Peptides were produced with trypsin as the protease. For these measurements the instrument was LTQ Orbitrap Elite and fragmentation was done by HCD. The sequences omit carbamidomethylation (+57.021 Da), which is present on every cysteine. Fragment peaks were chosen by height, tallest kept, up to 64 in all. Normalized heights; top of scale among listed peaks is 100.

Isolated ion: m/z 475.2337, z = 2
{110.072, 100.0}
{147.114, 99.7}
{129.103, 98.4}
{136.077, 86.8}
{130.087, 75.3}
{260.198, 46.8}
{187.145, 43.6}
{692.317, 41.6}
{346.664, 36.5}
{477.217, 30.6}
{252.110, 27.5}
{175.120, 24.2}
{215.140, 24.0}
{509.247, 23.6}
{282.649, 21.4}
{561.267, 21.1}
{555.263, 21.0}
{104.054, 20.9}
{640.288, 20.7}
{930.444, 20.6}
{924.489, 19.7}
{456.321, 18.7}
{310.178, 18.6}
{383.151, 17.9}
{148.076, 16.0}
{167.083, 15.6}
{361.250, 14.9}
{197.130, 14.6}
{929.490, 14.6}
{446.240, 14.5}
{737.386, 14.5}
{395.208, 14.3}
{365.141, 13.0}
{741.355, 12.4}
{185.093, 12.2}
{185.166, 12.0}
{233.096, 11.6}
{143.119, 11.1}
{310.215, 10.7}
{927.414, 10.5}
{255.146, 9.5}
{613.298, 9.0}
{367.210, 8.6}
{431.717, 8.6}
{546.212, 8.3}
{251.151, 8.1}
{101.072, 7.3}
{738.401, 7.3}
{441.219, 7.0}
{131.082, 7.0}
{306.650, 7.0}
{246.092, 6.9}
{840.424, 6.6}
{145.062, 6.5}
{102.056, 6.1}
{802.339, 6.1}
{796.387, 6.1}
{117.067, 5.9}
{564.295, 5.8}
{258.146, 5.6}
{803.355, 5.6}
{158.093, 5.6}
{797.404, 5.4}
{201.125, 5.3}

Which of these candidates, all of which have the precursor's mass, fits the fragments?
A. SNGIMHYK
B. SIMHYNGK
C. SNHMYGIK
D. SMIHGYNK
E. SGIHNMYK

E, i.e. SGIHNMYK. The number of matched b and y ions is 5 for A, 4 for B, 4 for C, 3 for D and 13 for E.

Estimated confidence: firm
Assigned peaks: 147.114 y1, 310.178 y2, 441.219 y3, 555.263 y4, 692.317 y5, 346.664 y5++, 431.717 y7++, 145.062 b2, 258.146 b3, 395.208 b4, 509.247 b5, 640.288 b6, 803.355 b7, 129.103 y1-H2O, 130.087 y1-NH3, 117.067 a2, 367.210 a4, 246.092 internal NM, 251.151 internal IH, 252.110 internal HN, 383.151 internal HNM, 546.212 internal HNMY, 104.054 immonium M, 110.072 immonium H, 136.077 immonium Y